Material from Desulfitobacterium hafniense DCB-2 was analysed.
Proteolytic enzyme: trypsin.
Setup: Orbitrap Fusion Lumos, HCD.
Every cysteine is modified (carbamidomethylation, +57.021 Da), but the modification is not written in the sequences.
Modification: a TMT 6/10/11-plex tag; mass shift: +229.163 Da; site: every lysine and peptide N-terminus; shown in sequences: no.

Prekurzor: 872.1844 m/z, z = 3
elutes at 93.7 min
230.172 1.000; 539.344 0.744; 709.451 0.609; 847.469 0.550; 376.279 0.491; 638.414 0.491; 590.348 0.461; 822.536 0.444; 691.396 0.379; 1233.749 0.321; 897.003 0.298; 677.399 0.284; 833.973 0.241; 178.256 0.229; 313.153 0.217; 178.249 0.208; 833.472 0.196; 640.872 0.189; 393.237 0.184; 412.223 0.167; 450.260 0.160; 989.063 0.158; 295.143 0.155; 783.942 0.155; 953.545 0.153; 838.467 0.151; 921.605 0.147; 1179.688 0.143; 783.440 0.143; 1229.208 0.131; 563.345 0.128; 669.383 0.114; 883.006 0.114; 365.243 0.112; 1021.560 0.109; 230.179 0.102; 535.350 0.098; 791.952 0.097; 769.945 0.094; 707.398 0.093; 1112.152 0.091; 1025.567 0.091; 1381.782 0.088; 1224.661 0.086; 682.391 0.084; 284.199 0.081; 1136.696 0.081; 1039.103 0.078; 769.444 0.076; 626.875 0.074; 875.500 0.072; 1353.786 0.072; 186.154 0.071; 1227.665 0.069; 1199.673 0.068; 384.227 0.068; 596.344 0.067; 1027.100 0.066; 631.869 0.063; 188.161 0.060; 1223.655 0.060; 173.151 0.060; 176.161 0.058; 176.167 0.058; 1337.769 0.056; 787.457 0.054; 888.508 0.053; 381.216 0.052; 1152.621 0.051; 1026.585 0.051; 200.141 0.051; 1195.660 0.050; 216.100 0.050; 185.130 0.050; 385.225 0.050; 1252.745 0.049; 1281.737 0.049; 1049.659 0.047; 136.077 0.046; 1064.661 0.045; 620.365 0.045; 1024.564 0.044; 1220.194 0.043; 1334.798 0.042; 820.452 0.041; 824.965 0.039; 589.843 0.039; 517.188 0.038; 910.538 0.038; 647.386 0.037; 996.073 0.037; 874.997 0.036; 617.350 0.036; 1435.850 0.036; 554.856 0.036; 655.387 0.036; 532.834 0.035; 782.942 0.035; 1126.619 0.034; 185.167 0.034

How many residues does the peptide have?
The peptide is 18 residues long.

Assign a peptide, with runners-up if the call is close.
YGLGSKDTTPSQVLAVYK (prob. 99%)

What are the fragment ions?
intact tag (230.17); y2 (539.34); y4 (709.45); b12++ (847.47); y1 (376.28); y3 (638.41); b7++ (590.35); y5 (822.54); b9++ (691.40); y9 (1233.75); b13++ (897.00); int. PSQ (313.15); b8++ (640.87); b1 (393.24); int. PSQV (412.22); b2 (450.26); b15++ (989.06); int. PSQ-H2O (295.14); b11++ M+1 (783.94); b14++ (953.55); b12-H2O++ (838.47); y6 (921.61); b7 (1179.69); b11++ (783.44); b3 (563.35); a1 (365.24); a3 (535.35); b5 (707.40); b9 (1381.78); b9-H2O++ (682.39); int. VLA (284.20); y8 (1136.70); a9 (1353.79); int. PSQVLA (596.34); b8-H2O++ (631.87); int. SQ (216.10); int. LA (185.13); y7 (1049.66); immonium Y (136.08); b6 (1064.66); b4 (620.37); y10 (1334.80); int. GSKD (617.35); y11 (1435.85); b6++ (532.83)

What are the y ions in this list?
y1, y2, y3, y4, y5, y6, y7, y8, y9, y10 and y11.

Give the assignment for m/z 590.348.
Peak at m/z 590.348, assigned b7++: the first 7 residues (YGLGSKD), charge 2+.

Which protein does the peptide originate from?
Pyruvate:ferredoxin oxidoreductase (Dhaf_0054, B8FY18), residues 361 to 378.